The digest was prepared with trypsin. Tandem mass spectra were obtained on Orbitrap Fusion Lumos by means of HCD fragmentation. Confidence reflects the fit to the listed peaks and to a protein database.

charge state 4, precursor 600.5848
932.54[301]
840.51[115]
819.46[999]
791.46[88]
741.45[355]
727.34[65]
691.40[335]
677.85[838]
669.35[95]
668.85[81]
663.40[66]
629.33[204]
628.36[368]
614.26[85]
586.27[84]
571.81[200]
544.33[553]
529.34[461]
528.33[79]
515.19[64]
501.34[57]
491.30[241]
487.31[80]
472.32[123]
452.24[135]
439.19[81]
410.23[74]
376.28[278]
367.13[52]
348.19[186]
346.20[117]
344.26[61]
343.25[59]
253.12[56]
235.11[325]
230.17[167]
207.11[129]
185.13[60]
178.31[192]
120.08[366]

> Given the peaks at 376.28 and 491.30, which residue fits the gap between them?
Gap: 115.02 | Match: aspartate (D) | Residue mass: 115.03

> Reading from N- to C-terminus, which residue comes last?
K, lysine.

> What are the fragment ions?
[(376.28, "y(1)+ +K[TMT6plex]"), (491.30, "y(2)+ +D"), (628.36, "y(3)+ +H"), (741.45, "y(4)+ +L"), (840.51, "y(5)+ +V"), (571.81, "y(8)++ +GNM"), (629.33, "y(9)++ +N[Deamidated]"), (677.85, "y(10)++ +P"), (452.24, "y(10)+++"), (487.31, "b(3)+ +[TMT6plex]-GVT"), (544.33, "b(4)+ +G"), (691.40, "b(5)+ +F"), (819.46, "b(6)+ +Q"), (932.54, "b(7)+ +I"), (668.85, "y(10)-H2O++"), (669.35, "y(10)-NH3++"), (663.40, "a(5)+"), (791.46, "a(6)+"), (515.19, "internal PN[Deamidated]GNM"), (614.26, "internal PN[Deamidated]GNMV"), (120.08, "immonium F"), (230.17, "whole tag")]

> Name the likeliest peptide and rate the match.
[TMT6plex]-GVTGFQILPN[Deamidated]GNMVLHDK[TMT6plex] (confident, 98%)

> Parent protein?
EP1-like glycoprotein 1 (At1g78820, Q9ZVA1), residues 136 to 153; number of other genes with the same peptide: 3.